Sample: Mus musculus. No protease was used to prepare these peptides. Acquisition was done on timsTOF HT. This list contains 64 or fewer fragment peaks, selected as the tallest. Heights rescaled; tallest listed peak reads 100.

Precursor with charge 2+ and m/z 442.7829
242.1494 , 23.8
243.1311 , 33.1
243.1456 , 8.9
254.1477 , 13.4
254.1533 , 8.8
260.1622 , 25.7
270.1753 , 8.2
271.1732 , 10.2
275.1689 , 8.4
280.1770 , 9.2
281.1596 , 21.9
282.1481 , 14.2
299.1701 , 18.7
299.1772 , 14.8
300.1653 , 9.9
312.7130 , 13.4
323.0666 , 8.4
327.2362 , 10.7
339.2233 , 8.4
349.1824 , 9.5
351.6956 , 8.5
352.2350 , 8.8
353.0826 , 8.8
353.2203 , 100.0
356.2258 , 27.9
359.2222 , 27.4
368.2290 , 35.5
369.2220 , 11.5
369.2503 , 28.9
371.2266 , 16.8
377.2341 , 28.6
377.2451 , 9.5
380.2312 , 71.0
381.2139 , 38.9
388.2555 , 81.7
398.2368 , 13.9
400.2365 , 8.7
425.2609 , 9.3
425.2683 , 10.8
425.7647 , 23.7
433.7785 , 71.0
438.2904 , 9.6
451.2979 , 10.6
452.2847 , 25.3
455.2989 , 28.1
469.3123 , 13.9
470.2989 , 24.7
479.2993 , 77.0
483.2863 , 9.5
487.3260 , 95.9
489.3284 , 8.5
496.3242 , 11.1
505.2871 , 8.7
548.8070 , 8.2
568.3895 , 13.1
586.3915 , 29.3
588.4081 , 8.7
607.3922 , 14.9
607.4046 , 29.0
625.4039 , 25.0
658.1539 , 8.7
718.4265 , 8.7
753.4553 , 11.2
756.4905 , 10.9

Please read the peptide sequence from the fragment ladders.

From precursor m/z 442.7829 and charge 2+, the neutral mass comes to 883.551 Da.

The y series goes from the C-terminus, and its starting value is water plus a proton (19.018):
y2 260.1622: +241.1444 = possibly L/I + Q
y3 388.2555: +128.0933 = K
y4 487.3260: +99.0705 = V
y5 586.3915: +99.0655 = V
y7 756.4905: +170.0990 = possibly A + V, or G + L/I
MH+ minus the last y ion: 128.07 = Q

b ladder, read from the N-terminal end, beginning with a proton (1.007):
b(n) 299.1701: +298.1628 = an unassigned stretch
b(n) 398.2368: +99.0667 = V
b(n) 625.4039: +227.1671 = possibly K + V
b(n) 753.4553: +128.0514 = Q
Spacing between the final b ion and MH+ minus water: 113.09 = L/I

Partial sequence: Q[170.0990]VVKQL. Mass does not tell L from I, so L stands for either.

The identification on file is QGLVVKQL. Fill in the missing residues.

GL accounts for the 170.0990 gap (calc. 170.106).
The whole peptide comes to 883.549 Da, against 883.551 measured.

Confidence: confident
What each peak is: 242.1494 -> y2-H2O; 243.1311 -> y2-NH3; 260.1622 -> y2; 271.1732 -> a3; 281.1596 -> b3-H2O; 282.1481 -> b3-NH3; 299.1701 -> b3; 327.2362 -> int. VVK; 356.2258 -> int. VKQ; 368.2290 -> b7-H2O^2; 369.2503 -> int. GLVV; 371.2266 -> y3-NH3; 377.2341 -> b7^2; 380.2312 -> b4-H2O; 381.2139 -> b4-NH3; 388.2555 -> y3; 398.2368 -> b4; 433.7785 -> p-H2O^2; 455.2989 -> int. VVKQ; 469.3123 -> y4-H2O; 470.2989 -> y4-NH3; 479.2993 -> b5-H2O; 487.3260 -> y4; 586.3915 -> y5; 607.3922 -> b6-H2O; 625.4039 -> b6; 753.4553 -> b7; 756.4905 -> y7